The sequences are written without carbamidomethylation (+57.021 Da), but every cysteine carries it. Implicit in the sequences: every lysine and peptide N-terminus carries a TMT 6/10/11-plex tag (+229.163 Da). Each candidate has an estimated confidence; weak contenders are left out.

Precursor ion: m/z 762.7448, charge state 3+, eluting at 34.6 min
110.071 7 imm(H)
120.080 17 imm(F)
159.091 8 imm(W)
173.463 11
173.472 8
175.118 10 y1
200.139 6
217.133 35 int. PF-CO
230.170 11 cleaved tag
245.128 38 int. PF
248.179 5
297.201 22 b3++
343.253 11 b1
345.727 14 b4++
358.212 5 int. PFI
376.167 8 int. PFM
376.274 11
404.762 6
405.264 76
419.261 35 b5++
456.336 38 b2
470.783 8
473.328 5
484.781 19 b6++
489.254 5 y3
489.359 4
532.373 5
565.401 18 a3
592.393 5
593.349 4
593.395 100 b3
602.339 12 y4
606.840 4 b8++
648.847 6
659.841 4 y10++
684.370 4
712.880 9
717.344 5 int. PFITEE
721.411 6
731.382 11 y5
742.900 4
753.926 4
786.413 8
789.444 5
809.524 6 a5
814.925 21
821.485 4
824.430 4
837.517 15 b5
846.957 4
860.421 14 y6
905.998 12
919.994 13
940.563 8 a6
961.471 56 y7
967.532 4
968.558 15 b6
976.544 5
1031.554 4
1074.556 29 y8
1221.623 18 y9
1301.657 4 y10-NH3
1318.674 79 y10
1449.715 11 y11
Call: LLHPFMPFITEELWQR
Confidence: 0.99
Molecular formula: C107[13C]4H165N24[15N]O25S; Theoretical neutral mass: 2285.2234 Da; Error: -4.7 ppm; Share of listed intensity explained: 72%; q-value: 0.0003; Protein: Valine--tRNA ligase, mitochondrial (CTHT_0011860, G0S102); Organism: Chaetomium thermophilum; Measured neutral mass: 2285.213 Da; Stretches of unproven order: W14-Q15

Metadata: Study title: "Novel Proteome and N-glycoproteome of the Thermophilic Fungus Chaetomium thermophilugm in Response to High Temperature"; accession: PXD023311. The analysed material came from Thermochaetoides thermophila. Recorded for this sample: strain: CGMCC 3.17990; material: mycelium; medium: CCM medium; time: 3 days growth; temperature: 30, 50 and 55 °C mixed in one TMT set; fraction: 8. The digest was prepared with trypsin. Fragmentation by HCD; spectra measured on Q Exactive Plus.